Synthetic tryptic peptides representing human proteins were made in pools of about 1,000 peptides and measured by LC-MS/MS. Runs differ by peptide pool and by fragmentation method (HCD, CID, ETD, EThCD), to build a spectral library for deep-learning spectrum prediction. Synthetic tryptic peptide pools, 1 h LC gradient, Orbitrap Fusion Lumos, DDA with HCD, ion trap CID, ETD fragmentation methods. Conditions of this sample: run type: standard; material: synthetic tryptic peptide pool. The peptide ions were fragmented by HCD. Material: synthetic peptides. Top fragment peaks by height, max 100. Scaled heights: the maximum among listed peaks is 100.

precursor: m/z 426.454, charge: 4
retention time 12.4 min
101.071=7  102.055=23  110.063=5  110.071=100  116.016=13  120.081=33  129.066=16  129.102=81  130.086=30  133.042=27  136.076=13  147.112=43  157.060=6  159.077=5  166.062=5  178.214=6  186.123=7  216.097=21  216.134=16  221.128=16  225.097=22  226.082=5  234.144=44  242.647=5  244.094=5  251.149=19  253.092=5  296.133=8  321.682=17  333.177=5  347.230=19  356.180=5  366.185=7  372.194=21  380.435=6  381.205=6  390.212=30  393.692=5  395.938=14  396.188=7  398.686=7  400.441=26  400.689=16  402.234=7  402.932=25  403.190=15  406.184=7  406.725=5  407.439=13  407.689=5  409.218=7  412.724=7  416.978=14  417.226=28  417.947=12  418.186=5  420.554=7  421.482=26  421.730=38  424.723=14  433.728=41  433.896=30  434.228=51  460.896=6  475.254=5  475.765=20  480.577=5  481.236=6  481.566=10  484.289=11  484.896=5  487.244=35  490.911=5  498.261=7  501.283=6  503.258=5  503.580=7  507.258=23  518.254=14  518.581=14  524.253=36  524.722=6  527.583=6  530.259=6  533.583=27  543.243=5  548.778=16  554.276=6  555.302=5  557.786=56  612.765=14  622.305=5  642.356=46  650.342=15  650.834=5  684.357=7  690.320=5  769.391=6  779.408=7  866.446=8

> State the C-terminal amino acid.
Lysine (K)

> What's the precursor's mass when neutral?
Taking the proton mass 1.00728 off the m/z and then multiplying by 4 gives 1701.787 Da.

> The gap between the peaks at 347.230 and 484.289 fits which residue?
The difference is 137.059, which corresponds to histidine (H), residue mass 137.059.

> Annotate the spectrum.
imm. H 110.071; y(1)-H2O 129.102; y(10)^2+ 557.786; y(6) 642.356; y(2) 234.144; y(1) 147.112; y(8)^2+ 433.728; y(13)^3+ 487.244; imm. F 120.081; y(7)^2+ 390.212; y(12)^3+ 433.896; y(1)-NH3 130.086; imm. C(cam) 133.042; imm. E 102.055; y(9)^2+ 507.258; internal SH 225.097; y(10)^3+ 372.194; a(2) 216.097; y(3) 347.230; internal HL 251.149; y(6)^2+ 321.682; y(10)-H2O^2+ 548.778; y(2)-H2O 216.134; y(12)^2+ 650.342; y(8)-H2O^2+ 424.723; y(4) 484.289; internal HSA 296.133; y(8) 866.446; y(9)-H2O^2+ 498.261; y(7) 779.408; internal SAHL 409.218; internal GK 186.123; y(14)^3+ 530.259; y(7)-H2O^2+ 381.205; y(4)^2+ 242.647; b(2) 244.094; b(2)-H2O 226.082; internal SA 159.077; y(12)^2+ 13C 650.834

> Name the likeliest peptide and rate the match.
NEC(+57.02)GKTFSHSAHLSK, confident, 99%

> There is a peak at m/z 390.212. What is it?
m/z 390.212 is labelled y(7)^2+, which refers to the last 7 residues (HSAHLSK), charge 2+.

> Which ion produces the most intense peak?
That's imm. H at m/z 110.071, in other words the immonium ion of histidine.

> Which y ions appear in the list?
y1, y2, y3, y4, y6, y7, y8, y9, y10, y12, y13 and y14.

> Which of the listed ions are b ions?
b2.